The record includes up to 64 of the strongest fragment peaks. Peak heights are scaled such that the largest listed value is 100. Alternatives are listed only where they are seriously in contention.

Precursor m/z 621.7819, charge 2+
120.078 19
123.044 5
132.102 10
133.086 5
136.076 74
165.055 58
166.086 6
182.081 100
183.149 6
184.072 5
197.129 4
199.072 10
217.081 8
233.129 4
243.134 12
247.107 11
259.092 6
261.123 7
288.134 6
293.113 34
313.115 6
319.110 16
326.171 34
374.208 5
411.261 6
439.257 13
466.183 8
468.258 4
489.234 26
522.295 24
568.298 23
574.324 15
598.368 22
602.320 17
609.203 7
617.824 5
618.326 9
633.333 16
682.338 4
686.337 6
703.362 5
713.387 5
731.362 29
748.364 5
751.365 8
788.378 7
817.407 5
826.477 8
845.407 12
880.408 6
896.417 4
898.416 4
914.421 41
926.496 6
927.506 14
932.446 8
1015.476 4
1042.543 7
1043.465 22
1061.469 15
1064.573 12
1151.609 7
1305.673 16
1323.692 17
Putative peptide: YPLDLEGGSEY
Estimated confidence: good, 90%
Other possibilities: PYLDLEGGSEY (speculative, 5%)
The peaks leave doubt about the order of one residue pair.
Elemental formula: C56H79N11O21
Precursor mass error: +3.3 ppm
Share of listed intensity explained: 56%
Backbone bonds with an ion: 9 of 10
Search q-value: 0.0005
Source protein: tRNA (cytidine(32)/guanosine(34)-2'-O)-methyltransferase (FTSJ1, Q9UET6)
Location: 250-260
Organism: Homo sapiens
Peak assignments for the first candidate:
120.078 19 none
123.044 5 none
132.102 10 none
133.086 5 none
136.076 74 imm Y
165.055 58 none
166.086 6 none
182.081 100 y1
183.149 6 none
184.072 5 none
197.129 4 none
199.072 10 int SE-18
217.081 8 int SE
233.129 4 a2
243.134 12 int LE
247.107 11 none
259.092 6 none
261.123 7 b2
288.134 6 none
293.113 34 y2-18
313.115 6 none
319.110 16 none
326.171 34 int PLD
374.208 5 b3
411.261 6 none
439.257 13 int PLDL
466.183 8 none
468.258 4 none
489.234 26 b4
522.295 24 none
568.298 23 int PLDLE
574.324 15 a5
598.368 22 none
602.320 17 b5
609.203 7 none
617.824 5 none
618.326 9 none
633.333 16 none
682.338 4 none
686.337 6 none
703.362 5 none
713.387 5 none
731.362 29 b6
748.364 5 none
751.365 8 none
788.378 7 b7
817.407 5 a8
826.477 8 none
845.407 12 b8
880.408 6 none
896.417 4 none
898.416 4 none
914.421 41 b9-18
926.496 6 none
927.506 14 none
932.446 8 b9
1015.476 4 none
1042.543 7 none
1043.465 22 b10-18
1061.469 15 b10
1064.573 12 none
1151.609 7 none
1305.673 16 none
1323.692 17 none

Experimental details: The sample material stems from Homo sapiens. Recorded for this sample: strain: C1R.B*35:01; material: B-lymphoblastoid cells; genotype: transfected with HLA-B*35:01; treatment: uninfected; extract: HLA class I peptides immunopurified with W6/32 antibody; fraction: pool 2. Protease: none. Instrument of acquisition: Q Exactive.